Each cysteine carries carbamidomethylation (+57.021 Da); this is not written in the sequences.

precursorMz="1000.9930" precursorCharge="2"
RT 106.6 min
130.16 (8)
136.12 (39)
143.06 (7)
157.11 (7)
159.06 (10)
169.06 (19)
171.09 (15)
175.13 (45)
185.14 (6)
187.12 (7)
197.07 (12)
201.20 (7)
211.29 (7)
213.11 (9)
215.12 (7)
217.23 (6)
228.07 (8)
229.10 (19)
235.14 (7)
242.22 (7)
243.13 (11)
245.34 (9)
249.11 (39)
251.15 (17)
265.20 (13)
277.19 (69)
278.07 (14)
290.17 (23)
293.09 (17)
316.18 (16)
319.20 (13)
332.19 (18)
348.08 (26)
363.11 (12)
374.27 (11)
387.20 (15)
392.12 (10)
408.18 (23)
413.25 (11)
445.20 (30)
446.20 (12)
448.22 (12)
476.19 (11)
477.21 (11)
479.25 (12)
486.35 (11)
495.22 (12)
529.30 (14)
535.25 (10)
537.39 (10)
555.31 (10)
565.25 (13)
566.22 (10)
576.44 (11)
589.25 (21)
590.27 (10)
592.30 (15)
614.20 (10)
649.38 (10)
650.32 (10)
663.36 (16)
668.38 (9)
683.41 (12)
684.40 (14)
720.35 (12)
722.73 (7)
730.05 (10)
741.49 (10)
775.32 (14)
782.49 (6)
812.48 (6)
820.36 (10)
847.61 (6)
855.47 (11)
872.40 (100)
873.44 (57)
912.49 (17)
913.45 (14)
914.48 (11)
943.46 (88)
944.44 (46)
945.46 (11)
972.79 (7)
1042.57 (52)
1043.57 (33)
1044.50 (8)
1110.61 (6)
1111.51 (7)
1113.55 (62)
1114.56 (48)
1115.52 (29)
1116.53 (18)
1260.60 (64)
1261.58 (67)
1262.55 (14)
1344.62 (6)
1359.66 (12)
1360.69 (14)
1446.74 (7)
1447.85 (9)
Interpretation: YLMFSVFAVAPGELGEDR
How sure: 99%
Modifications: none | Chemical formula: C92H137N21O27S | Theoretical neutral mass: 1999.9713 Da | Mass error: +0.0 ppm | Bond coverage: 14 of 17 | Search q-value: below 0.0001 | Protein: Coproheme decarboxylase (chdC, A0QW25) | Order not fixed by the main ion series: Y1-L2, G12-E13, G15-E16
Marked peaks:
y1 175.13
y2 290.17
y4 476.19
y5 589.25
y7 775.32
y8 872.40
y9 943.46
y10 1042.57
y11 1113.55
y12 1260.60
y13 1359.66
y14 1446.74
b2 277.19
b3 408.18
b4 555.31
b6 741.49
y1-18 157.11
b10-18 1111.51
a2 249.11
y5 13C 590.27
y8 13C 873.44
y9 13C 944.44
y10 13C 1043.57
y11 13C 1114.56

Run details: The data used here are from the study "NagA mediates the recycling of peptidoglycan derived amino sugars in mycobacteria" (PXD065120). The sample comes from Mycolicibacterium smegmatis. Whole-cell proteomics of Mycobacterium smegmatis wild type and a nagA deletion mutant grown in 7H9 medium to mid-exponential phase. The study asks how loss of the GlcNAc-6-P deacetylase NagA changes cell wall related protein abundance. Sample conditions: material: whole cells; medium: Middlebrook 7H9; time: mid-exponential phase (OD600 0.8); genotype: nagA deletion mutant. The proteins underwent trypsin digestion. Instrument: Orbitrap Fusion. Fragment tolerance: 0.5 m/z.